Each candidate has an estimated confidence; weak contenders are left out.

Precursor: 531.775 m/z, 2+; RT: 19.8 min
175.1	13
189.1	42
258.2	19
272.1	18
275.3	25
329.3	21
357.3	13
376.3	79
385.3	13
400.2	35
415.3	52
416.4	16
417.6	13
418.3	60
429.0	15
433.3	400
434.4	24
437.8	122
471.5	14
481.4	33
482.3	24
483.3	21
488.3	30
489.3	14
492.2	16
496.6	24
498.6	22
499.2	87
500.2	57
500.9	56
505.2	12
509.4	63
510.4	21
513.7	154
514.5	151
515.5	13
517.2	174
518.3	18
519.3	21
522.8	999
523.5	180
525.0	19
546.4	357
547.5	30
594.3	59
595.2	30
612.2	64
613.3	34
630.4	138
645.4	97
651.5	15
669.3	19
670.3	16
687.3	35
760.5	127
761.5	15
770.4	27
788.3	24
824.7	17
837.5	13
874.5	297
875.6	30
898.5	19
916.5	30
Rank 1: STNDVLGTQK [secure]
Monoisotopic mass: 1061.5353 Da | Matched intensity: 71% | Bond coverage: 9 of 9 | Protein: Lipocalin/cytosolic fatty-acid binding domain-containing protein (A0A8W8MMV2) | Protein positions: 108-117 | Observed mass: 1061.535 Da
Annotated peaks: 189.1 = b2; 376.3 = y3; 400.2 = b4-H2O; 415.3 = y4-H2O; 416.4 = y4-H2O isotope; 418.3 = b4; 433.3 = y4; 434.4 = y4 isotope; 437.8 = y8^2; 488.3 = y9^2; 499.2 = b5-H2O; 517.2 = b5; 518.3 = b5 isotope; 522.8 = prec-H2O^2; 546.4 = y5; 547.5 = y5 isotope; 630.4 = b6; 645.4 = y6; 687.3 = b7; 760.5 = y7; 761.5 = y7 isotope; 770.4 = b8-H2O; 788.3 = b8; 874.5 = y8; 875.6 = y8 isotope; 916.5 = b9

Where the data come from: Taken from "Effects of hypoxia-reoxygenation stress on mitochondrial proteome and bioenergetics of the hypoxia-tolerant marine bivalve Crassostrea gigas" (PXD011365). Source species: Magallana gigas. Conditions of this sample: material: gill mitochondria. For digestion, trypsin was used. Method used for fragmentation: CID. Fragment masses are of low resolution, good to about 0.5 m/z.